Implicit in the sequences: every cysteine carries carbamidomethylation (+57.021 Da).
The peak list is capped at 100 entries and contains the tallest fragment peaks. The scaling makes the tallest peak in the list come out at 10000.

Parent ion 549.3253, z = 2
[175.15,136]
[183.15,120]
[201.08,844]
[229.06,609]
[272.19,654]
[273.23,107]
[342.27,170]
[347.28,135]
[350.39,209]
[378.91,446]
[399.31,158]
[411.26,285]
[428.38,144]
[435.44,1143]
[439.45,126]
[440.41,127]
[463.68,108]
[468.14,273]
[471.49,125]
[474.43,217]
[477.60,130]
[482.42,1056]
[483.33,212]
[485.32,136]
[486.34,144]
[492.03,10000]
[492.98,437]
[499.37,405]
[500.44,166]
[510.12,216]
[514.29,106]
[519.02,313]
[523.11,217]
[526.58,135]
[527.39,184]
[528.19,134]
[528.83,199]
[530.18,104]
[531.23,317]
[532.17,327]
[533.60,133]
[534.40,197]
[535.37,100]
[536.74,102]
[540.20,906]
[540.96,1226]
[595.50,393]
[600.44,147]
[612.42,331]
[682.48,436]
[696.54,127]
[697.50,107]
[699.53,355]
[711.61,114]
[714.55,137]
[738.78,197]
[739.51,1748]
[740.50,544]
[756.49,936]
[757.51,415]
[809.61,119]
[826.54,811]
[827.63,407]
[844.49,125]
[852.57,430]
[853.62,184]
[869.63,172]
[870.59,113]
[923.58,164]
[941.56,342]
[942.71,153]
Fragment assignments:
* 272.19 = y(2)+
* 499.37 = y(4)+
* 612.42 = y(5)+
* 699.53 = y(6)+
* 350.39 = y(6)++
* 756.49 = y(7)+
* 378.91 = y(7)++
* 435.44 = y(8)++
* 492.03 = y(9)++
* 229.06 = b(2)+
* 826.54 = b(8)+
* 411.26 = y(3)-NH3+
* 482.42 = y(4)-NH3+
* 595.50 = y(5)-NH3+
* 682.48 = y(6)-NH3+
* 739.51 = y(7)-NH3+
* 852.57 = y(8)-NH3+
* 201.08 = a(2)+
* 540.20 = prec-H2O++
* 483.33 = y(4)-NH3+ isotope
* 500.44 = y(4)+ isotope
* 740.50 = y(7)-NH3+ isotope
* 757.51 = y(7)+ isotope
* 827.63 = b(8)+ isotope
* 853.62 = y(8)-NH3+ isotope
Peptide call: DLLGSIARPR [confident]
PTMs: none
Elemental formula: C47H84N16O14
Monoisotopic mass: 1096.6353 Da
Precursor mass error: +0.7 ppm
Share of listed intensity explained: 73%
Bonds covered: 7 of 9
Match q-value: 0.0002
Protein: Uncharacterized GMC-type oxidoreductase Rv1279 (Rv1279, P9WMV5)
Location: 436-445
Species: Mycobacterium tuberculosis
Residues the ladder does not order: A7-R8, P9-R10

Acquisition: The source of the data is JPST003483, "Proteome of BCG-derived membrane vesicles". Species of origin: Mycobacterium tuberculosis variant bovis BCG. Sample details: strain: BCG; material: membrane vesicles; extract: SDS-PAGE in-gel tryptic digest. The peptides come from proteins digested with trypsin. What were the spectra measured on? LTQ Orbitrap Velos Pro. Fragments were measured at unit resolution, so match them within 0.5 m/z.